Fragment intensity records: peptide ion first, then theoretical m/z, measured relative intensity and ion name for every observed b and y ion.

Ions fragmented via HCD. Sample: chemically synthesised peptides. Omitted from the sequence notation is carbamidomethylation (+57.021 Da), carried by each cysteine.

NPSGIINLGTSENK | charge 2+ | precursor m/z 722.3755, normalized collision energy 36
147.113 132 y1+
212.103 670 b2+
261.156 559 y2+
299.135 101 b3+
356.156 275 b4+
390.198 139 y3+
469.241 187 b5+
477.230 496 y4+
578.278 269 y5+
582.325 84 b6+
635.299 999 y6+
665.354 68 y13++
696.367 35 b7+
748.384 522 y7+
862.427 845 y8+
975.511 726 y9+
1088.595 101 y10+
1145.616 358 y11+
1232.648 267 y12+

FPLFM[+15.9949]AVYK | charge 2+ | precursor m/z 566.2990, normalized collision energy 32
147.113 117 y1+
245.128 193 b2+
310.176 164 y2+
358.213 77 b3+
387.696 10 y6++
409.245 30 y3+
444.238 21 y7++
480.282 54 y4+
492.765 999 y8++
627.317 93 y5+
652.316 15 b5+
723.353 42 b6+
774.385 420 y6+
822.422 35 b7+
887.470 374 y7+
984.522 116 y8+

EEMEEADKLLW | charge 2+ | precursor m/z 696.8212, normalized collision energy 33
205.097 977 y1+
259.092 999 b2+
318.181 337 y2+
390.133 333 b3+
431.265 12 y3+
519.176 95 b4+
538.234 9 b9++
559.360 104 y4+
648.218 80 b5+
674.387 129 y5+
719.255 78 b6+
745.424 211 y6+
834.282 103 b7+
874.467 211 y7+
962.377 105 b8+
1003.509 149 y8+
1075.461 366 b9+
1134.550 89 y9+
1188.545 148 b10+

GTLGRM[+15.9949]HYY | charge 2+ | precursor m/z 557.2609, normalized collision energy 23
159.076 34 b2+
182.081 26 y1+
345.145 277 y2+
385.192 224 b7++
421.684 29 y6++
466.724 999 b8++
478.226 120 y7++
482.203 17 y3+
485.283 23 b5+
528.750 37 y8++
632.318 33 b6+
769.377 426 b7+
842.361 91 y6+
955.445 37 y7+

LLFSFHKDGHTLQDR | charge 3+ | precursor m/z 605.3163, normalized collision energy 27
175.119 147 y1+
227.175 279 b2+
374.244 21 b3+
385.201 17 y6++
413.712 91 y7++
418.204 25 y3+
531.289 65 y4+
535.273 75 y9++
591.806 63 b10++
603.802 166 y10++
632.336 113 y5+
642.330 39 b11++
677.337 117 y11++
720.853 339 y12++
769.395 42 y6+
794.387 999 y13++
826.417 48 y7+
850.929 132 y14++
941.444 63 y8+
988.525 45 b8+
1069.538 40 y9+

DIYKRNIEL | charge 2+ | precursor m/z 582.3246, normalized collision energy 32
132.102 125 y1+
229.118 312 b2+
261.145 45 y2+
395.714 60 b6++
452.256 105 b7++
468.269 518 y7++
516.777 228 b8++
524.811 173 y8++
644.373 203 y5+
676.378 65 b5+
772.468 487 y6+
790.421 113 b6+
903.505 114 b7+
935.531 999 y7+
1032.547 89 b8+

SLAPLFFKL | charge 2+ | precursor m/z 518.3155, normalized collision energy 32
132.102 101 y1+
201.123 999 b2+
260.197 165 y2+
272.160 166 b3+
382.739 383 y6++
407.265 134 y3+
418.257 79 y7++
554.334 277 y4+
667.418 144 y5+
764.471 539 y6+
835.508 379 y7+

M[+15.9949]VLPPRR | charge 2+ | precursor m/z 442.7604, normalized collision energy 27
175.119 999 y1+
263.166 630 y4++
360.195 483 b3+
525.326 672 y4+
638.410 326 y5+

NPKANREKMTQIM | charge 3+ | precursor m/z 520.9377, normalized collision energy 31
150.058 657 y1+
212.103 48 b2+
263.142 287 y2+
263.143 287 b5++
340.198 56 b3+
341.193 14 b6++
391.201 24 y3+
405.714 21 b7++
411.235 30 b4+
469.762 36 b8++
525.278 147 b5+
535.282 94 b9++
575.789 22 y9++
585.806 117 b10++
611.308 86 y10++
649.835 999 b11++
675.355 88 y11++
706.377 325 b12++
723.881 162 y12++

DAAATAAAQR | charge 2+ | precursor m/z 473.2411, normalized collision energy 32
175.119 317 y1+
187.071 968 b2+
258.108 609 b3+
374.215 158 y3+
445.252 396 y4+
516.289 670 y5+
617.337 999 y6+
688.374 832 y7+
759.411 372 y8+

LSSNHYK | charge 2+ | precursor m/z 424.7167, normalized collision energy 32
147.113 549 y1+
201.123 96 b2+
310.176 420 y2+
368.175 122 y6++
447.235 91 y3+
648.310 394 y5+
735.342 999 y6+